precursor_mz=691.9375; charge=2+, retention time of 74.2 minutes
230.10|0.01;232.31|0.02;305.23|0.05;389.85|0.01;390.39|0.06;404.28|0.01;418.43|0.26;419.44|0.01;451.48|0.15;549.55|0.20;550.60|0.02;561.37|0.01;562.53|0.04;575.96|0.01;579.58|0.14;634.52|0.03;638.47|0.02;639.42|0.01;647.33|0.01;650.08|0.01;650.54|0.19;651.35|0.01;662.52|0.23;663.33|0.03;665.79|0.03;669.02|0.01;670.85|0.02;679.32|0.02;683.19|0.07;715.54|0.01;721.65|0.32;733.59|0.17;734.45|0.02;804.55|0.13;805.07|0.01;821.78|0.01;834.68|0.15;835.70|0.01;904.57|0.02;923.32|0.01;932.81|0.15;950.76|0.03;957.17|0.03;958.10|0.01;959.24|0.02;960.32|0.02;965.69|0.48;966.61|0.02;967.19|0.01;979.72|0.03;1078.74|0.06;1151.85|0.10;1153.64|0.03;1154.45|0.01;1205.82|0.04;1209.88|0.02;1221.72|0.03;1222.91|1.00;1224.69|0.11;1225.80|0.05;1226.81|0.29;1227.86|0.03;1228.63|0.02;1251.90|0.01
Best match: [TMTpro]-IMIAAQK[TMTpro], 0.99
Calculated mass: 1381.8612 Da | Error: -0.6 ppm | Matched intensity: 56% | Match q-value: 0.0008 | Observed mass: 1381.860 Da | Residues the ladder does not order: none
Annotation:
230.10|0.01 = ?;232.31|0.02 = ?;305.23|0.05 = ?;389.85|0.01 = ?;390.39|0.06 = a1;404.28|0.01 = ?;418.43|0.26 = b1;419.44|0.01 = b1 13C;451.48|0.15 = y1;549.55|0.20 = b2;550.60|0.02 = b2 13C;561.37|0.01 = ?;562.53|0.04 = y2-NH3;575.96|0.01 = ?;579.58|0.14 = y2;634.52|0.03 = a3;638.47|0.02 = ?;639.42|0.01 = ?;647.33|0.01 = ?;650.08|0.01 = ?;650.54|0.19 = y3;651.35|0.01 = y3 13C;662.52|0.23 = b3;663.33|0.03 = b3 13C;665.79|0.03 = ?;669.02|0.01 = ?;670.85|0.02 = ?;679.32|0.02 = ?;683.19|0.07 = parent-H2O^2+;715.54|0.01 = ?;721.65|0.32 = y4;733.59|0.17 = b4;734.45|0.02 = b4 13C;804.55|0.13 = b5;805.07|0.01 = ?;821.78|0.01 = ?;834.68|0.15 = y5;835.70|0.01 = y5 13C;904.57|0.02 = ?;923.32|0.01 = ?;932.81|0.15 = b6;950.76|0.03 = ?;957.17|0.03 = ?;958.10|0.01 = ?;959.24|0.02 = ?;960.32|0.02 = ?;965.69|0.48 = y6;966.61|0.02 = y6 13C;967.19|0.01 = ?;979.72|0.03 = ?;1078.74|0.06 = ?;1151.85|0.10 = ?;1153.64|0.03 = ?;1154.45|0.01 = ?;1205.82|0.04 = ?;1209.88|0.02 = ?;1221.72|0.03 = ?;1222.91|1.00 = ?;1224.69|0.11 = ?;1225.80|0.05 = ?;1226.81|0.29 = ?;1227.86|0.03 = ?;1228.63|0.02 = ?;1251.90|0.01 = ?

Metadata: Biological source: Mus musculus. Protease for the digest: trypsin. Instrument used: Orbitrap Eclipse. Fragmentation used: CID. Fragment masses are of low resolution, good to about 0.5 m/z.